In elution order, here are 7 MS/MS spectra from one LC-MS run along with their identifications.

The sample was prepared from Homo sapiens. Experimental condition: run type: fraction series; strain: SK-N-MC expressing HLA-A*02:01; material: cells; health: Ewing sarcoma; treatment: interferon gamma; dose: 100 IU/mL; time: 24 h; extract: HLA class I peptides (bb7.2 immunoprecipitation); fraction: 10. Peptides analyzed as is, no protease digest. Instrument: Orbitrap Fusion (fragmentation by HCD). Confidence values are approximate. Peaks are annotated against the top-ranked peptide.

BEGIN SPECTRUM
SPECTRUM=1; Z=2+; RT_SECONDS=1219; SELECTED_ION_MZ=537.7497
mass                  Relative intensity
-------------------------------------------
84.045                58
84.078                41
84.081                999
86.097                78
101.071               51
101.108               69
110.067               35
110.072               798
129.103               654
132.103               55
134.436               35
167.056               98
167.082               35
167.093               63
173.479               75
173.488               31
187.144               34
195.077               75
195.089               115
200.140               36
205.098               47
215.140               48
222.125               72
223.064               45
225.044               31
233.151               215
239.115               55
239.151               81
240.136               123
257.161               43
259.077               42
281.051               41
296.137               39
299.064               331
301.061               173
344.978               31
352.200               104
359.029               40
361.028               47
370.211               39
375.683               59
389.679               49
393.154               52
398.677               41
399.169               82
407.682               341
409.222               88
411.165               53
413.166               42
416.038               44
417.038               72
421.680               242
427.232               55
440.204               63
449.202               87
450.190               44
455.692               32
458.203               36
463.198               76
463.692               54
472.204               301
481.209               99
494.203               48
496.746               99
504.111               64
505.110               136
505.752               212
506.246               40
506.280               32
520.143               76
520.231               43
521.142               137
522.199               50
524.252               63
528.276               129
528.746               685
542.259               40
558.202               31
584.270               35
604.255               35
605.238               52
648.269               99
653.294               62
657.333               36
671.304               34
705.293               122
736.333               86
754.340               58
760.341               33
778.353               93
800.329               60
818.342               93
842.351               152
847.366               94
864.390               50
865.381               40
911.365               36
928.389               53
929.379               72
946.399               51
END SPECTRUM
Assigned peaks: {"84.081": "Imm-K-NH3", "110.072": "Imm-H", "528.746": "p-H2O(2+)", "472.204": "b8(2+)", "421.680": "b7(2+)", "233.151": "y2", "505.752": "p-CH4SO(2+)", "842.351": "b7", "240.136": "b2-NH3", "705.293": "b6", "352.200": "y3-H2O", "648.269": "b5", "778.353": "b7-CH4SO", "818.342": "y7", "409.222": "y4-H2O", "239.151": "b2-H2O", "86.097": "Imm-L/I", "463.198": "b8-H2O(2+)", "929.379": "y8-NH3", "101.108": "a1", "524.252": "y5-H2O", "653.294": "y6-H2O", "800.329": "y7-H2O", "754.340": "y7-CH4SO", "84.045": "Imm-E-H2O", "132.103": "y1", "427.232": "y4", "463.692": "b8-NH3(2+)", "928.389": "y8-H2O", "411.165": "int(DGHT)", "101.071": "Imm-Q", "946.399": "y8", "215.140": "y2-H2O", "257.161": "b2", "413.166": "b7-NH3(2+)", "542.259": "y5", "370.211": "y3", "296.137": "int(GHT)", "584.270": "b5-CH4SO", "671.304": "y6"}
Shortlist:
- KQM[+15.9949]EDGHTL | firm
Mass error: +3.4 ppm | Share of listed intensity explained: 55% | Protein match: E3 ubiquitin-protein ligase UHRF1 (UHRF1, Q96T88) | Position in protein: 50-58 | Species: Homo sapiens | Residues the ladder does not order: none

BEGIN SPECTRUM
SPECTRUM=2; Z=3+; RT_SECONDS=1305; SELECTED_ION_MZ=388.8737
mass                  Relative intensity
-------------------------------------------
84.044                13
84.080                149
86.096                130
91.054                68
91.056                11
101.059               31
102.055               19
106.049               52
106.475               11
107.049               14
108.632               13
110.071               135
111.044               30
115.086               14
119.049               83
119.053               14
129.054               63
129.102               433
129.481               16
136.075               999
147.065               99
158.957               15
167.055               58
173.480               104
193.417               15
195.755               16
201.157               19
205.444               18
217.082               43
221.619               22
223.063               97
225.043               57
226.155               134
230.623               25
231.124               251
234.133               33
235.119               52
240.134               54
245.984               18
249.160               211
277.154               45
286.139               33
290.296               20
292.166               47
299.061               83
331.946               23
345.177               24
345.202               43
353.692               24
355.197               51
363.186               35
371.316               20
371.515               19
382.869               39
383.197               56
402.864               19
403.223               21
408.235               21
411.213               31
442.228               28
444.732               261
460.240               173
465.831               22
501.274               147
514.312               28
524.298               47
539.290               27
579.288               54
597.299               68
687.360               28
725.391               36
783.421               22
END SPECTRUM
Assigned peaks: {"136.075": "Imm-Y", "444.732": "y7(2+)", "249.160": "a2", "460.240": "y4", "84.080": "Imm-K-NH3", "501.274": "y8(2+)", "110.071": "Imm-H", "226.155": "int(PK)", "86.096": "Imm-L/I", "597.299": "y5", "383.197": "p-NH3(3+)", "579.288": "y5-H2O", "235.119": "int(HP)", "106.049": "y1", "355.197": "int(PKE)", "292.166": "int(YK)", "277.154": "b2", "217.082": "y2-H2O", "382.869": "p-H2O(3+)", "725.391": "y6", "363.186": "y3", "442.228": "y4-H2O", "687.360": "b5-H2O", "230.623": "y4(2+)", "345.177": "y3-H2O", "221.619": "y4-H2O(2+)", "102.055": "Imm-E", "84.044": "Imm-E-H2O"}
Shortlist:
- YLYKHPKES | firm
Mass error: +1.5 ppm | Share of listed intensity explained: 59% | Protein match: Protein IWS1 homolog (IWS1, Q96ST2) | Position in protein: 663-671 | Species: Homo sapiens | Residues the ladder does not order: K7-E8

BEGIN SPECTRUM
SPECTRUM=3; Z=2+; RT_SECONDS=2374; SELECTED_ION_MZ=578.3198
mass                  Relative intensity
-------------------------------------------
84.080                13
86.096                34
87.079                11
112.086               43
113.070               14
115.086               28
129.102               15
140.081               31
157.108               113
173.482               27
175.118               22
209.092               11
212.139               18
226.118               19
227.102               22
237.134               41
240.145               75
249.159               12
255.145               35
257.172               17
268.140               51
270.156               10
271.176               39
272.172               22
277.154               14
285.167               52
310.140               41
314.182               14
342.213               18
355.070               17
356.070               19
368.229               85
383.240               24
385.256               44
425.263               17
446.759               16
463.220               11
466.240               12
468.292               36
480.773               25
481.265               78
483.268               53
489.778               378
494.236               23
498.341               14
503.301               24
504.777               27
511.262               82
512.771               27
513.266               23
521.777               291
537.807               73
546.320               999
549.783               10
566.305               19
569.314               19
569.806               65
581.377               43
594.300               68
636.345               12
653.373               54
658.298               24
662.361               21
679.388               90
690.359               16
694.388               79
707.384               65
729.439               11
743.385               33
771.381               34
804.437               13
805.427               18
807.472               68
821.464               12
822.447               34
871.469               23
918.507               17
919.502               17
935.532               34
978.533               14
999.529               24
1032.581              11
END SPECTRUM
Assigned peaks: {"546.320": "p-CH4SO(2+)", "368.229": "y3-NH3", "511.262": "b4", "594.300": "b5-CH4SO", "807.472": "y7-CH4SO", "707.384": "b6-CH4SO", "569.806": "p-NH3(2+)", "483.268": "a4", "285.167": "b2", "268.140": "b2-NH3", "385.256": "y3", "112.086": "Imm-R-NH3", "581.377": "y5-CH4SO", "271.176": "y2-NH3", "86.096": "Imm-L/I", "771.381": "b6", "935.532": "y8-CH4SO", "743.385": "a6", "512.771": "b8(2+)", "658.298": "b5", "999.529": "y8", "871.469": "y7", "494.236": "b4-NH3", "569.314": "p-H2O(2+)", "257.172": "a2", "498.341": "y4", "804.437": "b7-CH4SO"}
Shortlist:
- RQPEM[+15.9949]IPRI | firm
Mass error: +1.8 ppm | Share of listed intensity explained: 49% | Protein match: MORC family CW-type zinc finger protein 3 (MORC3, Q14149) | Position in protein: 477-485 | Species: Homo sapiens | Residues the ladder does not order: P3-E4, P7-R8

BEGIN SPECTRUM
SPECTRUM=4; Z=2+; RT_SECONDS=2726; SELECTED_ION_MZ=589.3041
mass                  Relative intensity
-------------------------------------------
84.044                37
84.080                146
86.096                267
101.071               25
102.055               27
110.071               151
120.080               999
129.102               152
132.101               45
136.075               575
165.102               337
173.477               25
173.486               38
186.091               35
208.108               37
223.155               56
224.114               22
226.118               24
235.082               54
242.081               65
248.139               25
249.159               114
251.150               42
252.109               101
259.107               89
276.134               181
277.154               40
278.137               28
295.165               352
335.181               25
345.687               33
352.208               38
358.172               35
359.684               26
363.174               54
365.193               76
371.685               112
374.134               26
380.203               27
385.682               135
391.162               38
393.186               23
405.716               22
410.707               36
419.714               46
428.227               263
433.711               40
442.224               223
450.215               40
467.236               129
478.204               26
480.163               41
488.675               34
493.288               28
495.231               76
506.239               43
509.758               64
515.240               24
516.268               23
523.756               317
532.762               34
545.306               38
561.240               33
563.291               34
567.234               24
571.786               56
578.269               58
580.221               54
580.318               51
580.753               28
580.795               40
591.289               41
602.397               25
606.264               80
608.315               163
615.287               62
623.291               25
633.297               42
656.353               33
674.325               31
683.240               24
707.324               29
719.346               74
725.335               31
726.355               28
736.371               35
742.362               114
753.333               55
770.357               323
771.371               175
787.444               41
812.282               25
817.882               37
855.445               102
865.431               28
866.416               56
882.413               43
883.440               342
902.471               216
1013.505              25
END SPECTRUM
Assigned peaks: {"120.080": "Imm-F", "136.075": "Imm-Y", "295.165": "y2", "883.440": "b7", "770.357": "b6", "523.756": "b8(2+)", "86.096": "Imm-L/I", "442.224": "b7(2+)", "902.471": "y7", "276.134": "b2", "110.071": "Imm-H", "84.080": "Imm-K-NH3", "385.682": "b6(2+)", "742.362": "a6", "855.445": "a7", "252.109": "int(NH)", "259.107": "b2-NH3", "365.193": "int(NHL)", "495.231": "int(DKNH)", "615.287": "b5-H2O", "223.155": "int(HL-CO)", "866.416": "b7-NH3", "753.333": "b6-NH3", "132.101": "y1", "251.150": "int(HL)", "633.297": "b5", "787.444": "y6", "580.795": "p-NH3(2+)", "277.154": "y2-H2O", "433.711": "b7-NH3(2+)", "391.162": "b3", "545.306": "y4", "84.044": "Imm-Q-NH3", "358.172": "int(DKN)", "865.431": "b7-H2O", "493.288": "int(KNHL)", "380.203": "int(KNH)", "374.134": "b3-NH3", "1013.505": "y8-NH3", "248.139": "a2", "101.071": "Imm-Q", "515.240": "b8-NH3(2+)", "224.114": "int(NH-CO)"}
Shortlist:
- FQDKNHLYL | firm
Mass error: +0.8 ppm | Share of listed intensity explained: 63% | Protein match: Citron Rho-interacting kinase (CIT, O14578) | Position in protein: 164-172 | Species: Homo sapiens | Residues the ladder does not order: F1-Q2, K4-N5

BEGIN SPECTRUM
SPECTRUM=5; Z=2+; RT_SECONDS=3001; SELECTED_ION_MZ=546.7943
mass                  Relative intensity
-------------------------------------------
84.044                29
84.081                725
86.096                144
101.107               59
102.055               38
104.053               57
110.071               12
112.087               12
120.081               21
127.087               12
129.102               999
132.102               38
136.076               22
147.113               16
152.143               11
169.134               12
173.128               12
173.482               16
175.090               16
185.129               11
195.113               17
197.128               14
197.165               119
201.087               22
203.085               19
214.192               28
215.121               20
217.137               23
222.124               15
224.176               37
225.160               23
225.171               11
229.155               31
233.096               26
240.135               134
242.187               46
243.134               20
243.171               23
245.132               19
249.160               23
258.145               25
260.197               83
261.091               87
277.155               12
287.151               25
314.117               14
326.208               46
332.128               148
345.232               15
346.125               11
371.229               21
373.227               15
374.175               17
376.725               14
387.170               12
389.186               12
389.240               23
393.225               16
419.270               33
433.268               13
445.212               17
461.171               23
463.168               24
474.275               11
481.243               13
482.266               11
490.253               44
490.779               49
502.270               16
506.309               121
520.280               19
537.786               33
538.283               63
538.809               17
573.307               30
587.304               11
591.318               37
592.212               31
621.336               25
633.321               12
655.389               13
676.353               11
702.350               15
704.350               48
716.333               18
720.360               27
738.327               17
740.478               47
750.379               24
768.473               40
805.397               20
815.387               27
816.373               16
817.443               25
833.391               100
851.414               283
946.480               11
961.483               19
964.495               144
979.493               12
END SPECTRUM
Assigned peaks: {"84.081": "Imm-K-NH3", "332.128": "int(MEA)", "86.096": "Imm-L/I", "833.391": "b7", "260.197": "y2", "538.283": "p-NH3(2+)", "101.107": "a1", "104.053": "Imm-M", "704.350": "b6", "242.187": "b2", "102.055": "Imm-E", "132.102": "y1", "224.176": "b2-H2O", "591.318": "y5", "537.786": "p-H2O(2+)", "573.307": "b5", "84.044": "Imm-E-H2O", "214.192": "a2", "720.360": "y6", "815.387": "b7-H2O", "463.168": "int(MEAM)", "225.160": "b2-NH3", "243.171": "y2-NH3", "389.240": "y3", "461.171": "int(EAME)", "371.229": "y3-H2O", "805.397": "a7", "520.280": "y4", "961.483": "b8", "445.212": "int(IMEA)", "374.175": "int(IME)", "502.270": "b4", "702.350": "y6-H2O", "345.232": "a3", "373.227": "b3", "314.117": "int(MEA-H2O)", "481.243": "b8(2+)", "389.186": "int(MEK)", "676.353": "a6", "946.480": "y8-H2O", "474.275": "a4"}
Shortlist:
- KIMEAMEKL | firm
Mass error: +2.0 ppm | Share of listed intensity explained: 42% | Protein match: Peptidyl-prolyl cis-trans isomerase NIMA-interacting 4 (PIN4, Q9Y237) | Position in protein: 50-58 | Species: Homo sapiens | Residues the ladder does not order: K1-I2

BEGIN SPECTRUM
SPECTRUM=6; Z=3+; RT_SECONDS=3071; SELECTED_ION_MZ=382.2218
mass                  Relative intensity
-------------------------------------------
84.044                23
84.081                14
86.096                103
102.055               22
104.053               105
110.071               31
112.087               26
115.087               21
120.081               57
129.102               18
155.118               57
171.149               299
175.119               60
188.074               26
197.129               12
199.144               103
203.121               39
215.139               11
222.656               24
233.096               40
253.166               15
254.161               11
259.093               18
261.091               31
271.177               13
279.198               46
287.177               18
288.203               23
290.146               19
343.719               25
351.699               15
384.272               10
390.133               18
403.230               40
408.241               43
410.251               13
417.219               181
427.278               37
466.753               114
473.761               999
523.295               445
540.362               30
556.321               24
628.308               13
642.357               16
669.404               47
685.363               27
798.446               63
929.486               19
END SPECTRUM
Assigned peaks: {"473.761": "y7(2+)", "523.295": "y8(2+)", "171.149": "a2", "104.053": "Imm-M", "199.144": "b2", "86.096": "Imm-L/I", "798.446": "y6-NH3", "669.404": "y5-NH3", "279.198": "y4(2+)", "408.241": "y6(2+)", "233.096": "int(ME-CO)", "427.278": "y3-NH3", "261.091": "int(ME)", "540.362": "y4-NH3", "112.087": "Imm-R-NH3", "343.719": "y5(2+)", "222.656": "y3(2+)", "84.044": "Imm-E-H2O", "288.203": "y2", "102.055": "Imm-E", "929.486": "y7-NH3", "259.093": "int(EE)", "390.133": "int(MEE)", "271.177": "y2-NH3"}
Shortlist:
- VVMEEIRRL | firm
Mass error: +0.1 ppm | Share of listed intensity explained: 75% | Protein match: Cysteine protease ATG4B (ATG4B, Q9Y4P1) | Position in protein: 174-182 | Species: Homo sapiens | Residues the ladder does not order: R8-L9

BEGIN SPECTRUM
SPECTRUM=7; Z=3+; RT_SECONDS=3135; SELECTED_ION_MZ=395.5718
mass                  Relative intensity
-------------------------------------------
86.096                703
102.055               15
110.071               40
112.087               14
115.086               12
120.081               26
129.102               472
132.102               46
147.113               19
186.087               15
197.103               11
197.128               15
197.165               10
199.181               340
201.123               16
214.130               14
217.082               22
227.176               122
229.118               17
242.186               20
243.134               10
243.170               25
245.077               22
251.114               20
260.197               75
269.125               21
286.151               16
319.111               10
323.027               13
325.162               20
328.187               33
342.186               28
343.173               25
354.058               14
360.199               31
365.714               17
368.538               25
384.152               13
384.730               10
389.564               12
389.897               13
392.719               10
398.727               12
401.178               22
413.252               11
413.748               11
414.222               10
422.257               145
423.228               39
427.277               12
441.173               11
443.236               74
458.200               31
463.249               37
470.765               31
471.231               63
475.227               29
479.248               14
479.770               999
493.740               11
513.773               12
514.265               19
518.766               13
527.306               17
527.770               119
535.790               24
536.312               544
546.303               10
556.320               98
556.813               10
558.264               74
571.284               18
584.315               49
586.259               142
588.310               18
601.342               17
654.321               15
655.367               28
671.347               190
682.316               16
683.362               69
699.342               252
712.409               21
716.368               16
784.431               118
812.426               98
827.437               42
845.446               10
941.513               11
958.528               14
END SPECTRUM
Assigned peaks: {"479.770": "y8(2+)", "86.096": "Imm-L/I", "536.312": "y9(2+)", "199.181": "a2", "227.176": "b2", "132.102": "y1", "827.437": "y7-H2O", "423.228": "y7(2+)", "470.765": "b8(2+)", "217.082": "int(SE)", "527.306": "b9(2+)", "286.151": "int(ER)", "102.055": "Imm-E", "112.087": "Imm-R-NH3", "958.528": "y8", "389.897": "p-NH3(3+)", "389.564": "p-H2O(3+)", "941.513": "y8-NH3", "414.222": "y7-H2O(2+)", "845.446": "y7"}
Shortlist:
- ILLNNSERLL | good
Mass error: +0.9 ppm | Share of listed intensity explained: 50% | Protein match: Putative glycine N-acyltransferase-like protein 1B (GLYATL1B, A0A0U1RQE8) | Position in protein: 2-11 | Species: Homo sapiens | Residues the ladder does not order: N4-R8